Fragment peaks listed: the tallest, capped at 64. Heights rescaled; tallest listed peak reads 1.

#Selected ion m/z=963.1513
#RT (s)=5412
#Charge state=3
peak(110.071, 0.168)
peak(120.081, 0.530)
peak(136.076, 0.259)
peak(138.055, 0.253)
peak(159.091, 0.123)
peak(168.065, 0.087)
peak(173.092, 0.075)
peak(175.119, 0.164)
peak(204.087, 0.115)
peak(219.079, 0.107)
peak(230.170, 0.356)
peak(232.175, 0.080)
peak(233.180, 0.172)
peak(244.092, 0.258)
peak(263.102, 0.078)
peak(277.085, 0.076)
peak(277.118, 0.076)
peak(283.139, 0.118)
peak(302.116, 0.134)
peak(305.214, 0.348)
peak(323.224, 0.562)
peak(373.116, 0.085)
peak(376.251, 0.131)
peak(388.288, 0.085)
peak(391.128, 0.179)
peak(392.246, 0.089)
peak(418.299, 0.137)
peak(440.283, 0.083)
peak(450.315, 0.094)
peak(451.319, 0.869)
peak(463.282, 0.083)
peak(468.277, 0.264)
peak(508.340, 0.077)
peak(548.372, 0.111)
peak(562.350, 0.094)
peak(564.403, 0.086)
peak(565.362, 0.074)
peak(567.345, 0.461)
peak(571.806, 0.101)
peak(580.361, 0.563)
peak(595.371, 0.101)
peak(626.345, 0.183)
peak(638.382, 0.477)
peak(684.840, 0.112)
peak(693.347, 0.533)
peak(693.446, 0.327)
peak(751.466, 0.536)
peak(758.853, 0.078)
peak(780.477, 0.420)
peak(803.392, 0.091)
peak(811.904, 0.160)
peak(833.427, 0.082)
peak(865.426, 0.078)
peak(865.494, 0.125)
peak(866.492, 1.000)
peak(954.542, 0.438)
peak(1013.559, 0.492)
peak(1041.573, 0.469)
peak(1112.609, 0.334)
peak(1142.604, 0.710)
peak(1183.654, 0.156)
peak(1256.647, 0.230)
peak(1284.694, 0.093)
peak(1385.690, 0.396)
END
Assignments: 120.08: imm. F | 136.08: imm. Y | 173.09: internal AT | 219.08: internal M(+15.99)A | 244.09: internal EN | 263.10: internal DF | 277.09: internal EM(+15.99) | 277.12: internal FE | 305.21: cleaved tag | 373.12: internal NEM(+15.99)-H2O | 391.13: internal NEM(+15.99) | 440.28: a1 | 451.32: y1 | 468.28: b1 | 562.35: y2-H2O | 567.35: b2 | 580.36: y2 | 638.38: b3 | 693.45: y3 | 751.47: b4 | 780.48: y4 | 866.49: b5 | 954.54: y6 | 1013.56: b6 | 1041.57: y7 | 1112.61: y8 | 1142.60: b7 | 1183.65: y9 | 1256.65: b8 | 1284.69: y10 | 1385.69: b9
Plausible peptides: {"(+304.21)-YVALDFENEM(+15.99)ATAASSSSLEK(+304.21)": "confident"}
Elemental formula: C113[13C]14H201N25[15N]4O44S | Calculated monoisotopic mass: 2886.4454 Da | Explained intensity: 68% | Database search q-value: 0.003 | Observed mass: 2886.432 Da | Specificity: one end was not made by the enzyme | Stretches of unproven order: M10-A11

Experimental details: Origin (species): Homo sapiens. Protease used: trypsin. Fragment spectra were generated by HCD and measured on Orbitrap Exploris 480.